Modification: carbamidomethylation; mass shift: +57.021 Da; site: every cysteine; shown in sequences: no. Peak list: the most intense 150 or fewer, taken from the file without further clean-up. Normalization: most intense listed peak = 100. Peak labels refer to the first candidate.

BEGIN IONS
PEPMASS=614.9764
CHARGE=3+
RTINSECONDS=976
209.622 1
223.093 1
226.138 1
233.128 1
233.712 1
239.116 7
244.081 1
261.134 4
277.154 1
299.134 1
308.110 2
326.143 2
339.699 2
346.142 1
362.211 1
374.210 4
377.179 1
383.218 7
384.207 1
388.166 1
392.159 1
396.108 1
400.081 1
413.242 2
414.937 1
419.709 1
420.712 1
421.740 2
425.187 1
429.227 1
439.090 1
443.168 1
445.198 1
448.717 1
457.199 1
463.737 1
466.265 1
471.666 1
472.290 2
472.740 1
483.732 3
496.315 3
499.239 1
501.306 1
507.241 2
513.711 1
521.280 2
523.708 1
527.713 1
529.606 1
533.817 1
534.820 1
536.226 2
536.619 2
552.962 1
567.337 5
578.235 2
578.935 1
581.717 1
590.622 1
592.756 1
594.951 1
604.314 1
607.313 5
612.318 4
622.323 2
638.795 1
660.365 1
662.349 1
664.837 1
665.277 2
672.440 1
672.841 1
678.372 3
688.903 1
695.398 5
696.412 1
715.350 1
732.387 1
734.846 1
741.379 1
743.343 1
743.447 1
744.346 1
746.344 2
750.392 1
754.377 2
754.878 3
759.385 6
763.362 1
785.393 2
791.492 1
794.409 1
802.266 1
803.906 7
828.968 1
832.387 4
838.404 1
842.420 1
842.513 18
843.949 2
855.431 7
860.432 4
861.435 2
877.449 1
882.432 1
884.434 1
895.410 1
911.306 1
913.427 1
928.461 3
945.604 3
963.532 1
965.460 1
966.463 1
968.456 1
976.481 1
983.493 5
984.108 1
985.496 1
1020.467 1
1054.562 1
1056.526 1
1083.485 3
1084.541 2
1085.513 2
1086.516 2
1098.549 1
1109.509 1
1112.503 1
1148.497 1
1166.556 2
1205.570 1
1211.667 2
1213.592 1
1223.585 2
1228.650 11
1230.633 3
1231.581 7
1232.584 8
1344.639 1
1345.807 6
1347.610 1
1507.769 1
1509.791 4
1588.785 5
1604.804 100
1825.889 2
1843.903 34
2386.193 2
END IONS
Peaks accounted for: y(3)+ at 383.218 | y(5)+ at 567.337 | y(6)+ at 695.398 | y(7)+ at 855.431 | y(8)+ at 983.493 | y(9)+ at 1084.541 | y(10)+ at 1231.581 | y(11)++ at 672.841 | y(12)+ at 1507.769 | y(12)++ at 754.377 | y(13)+ at 1604.804 | b(2)+ at 239.116 | b(4)+ at 499.239 | b(5)+ at 612.318 | b(6)+ at 759.385 | b(7)+ at 860.432 | b(10)++ at 638.795 | b(11)+ at 1347.610 | y(6)-NH3+ at 678.372 | y(7)-NH3+ at 838.404 | y(7)-NH3++ at 419.709 | y(8)-NH3++ at 483.732 | y(10)-H2O+ at 1213.592 | y(13)-NH3++ at 794.409 | b(6)-H2O+ at 741.379 | b(7)-H2O+ at 842.420 | internal YL at 277.154 | internal LFT at 362.211 | internal PYL at 374.210 | internal PYLF at 521.280 | internal PYLFT at 622.323 | y(12)++ M+1 at 754.878 | b(7)+ M+1 at 861.435 | y(10)+ M+1 at 1232.584
Proposed sequence: THPYLFTQCQAIHAR
How sure: 0.99
Elemental formula: C82H123N25O22S
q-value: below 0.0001
Measured neutral mass: 1841.907 Da

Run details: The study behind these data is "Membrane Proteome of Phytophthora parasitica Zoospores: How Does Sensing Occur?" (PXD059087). Organism(s): Phytophthora nicotianae. Sample conditions: material: zoospore flagella membrane fraction; time: zoospore stage; medium: V8 liquid medium, then 2% water agar for 7 days, zoospores released in water; extract: membrane-enriched (Mem-PER), SDS-PAGE gel band in-gel tryptic digest. Protease for the digest: trypsin. Mass spectrometer used: timsTOF Pro.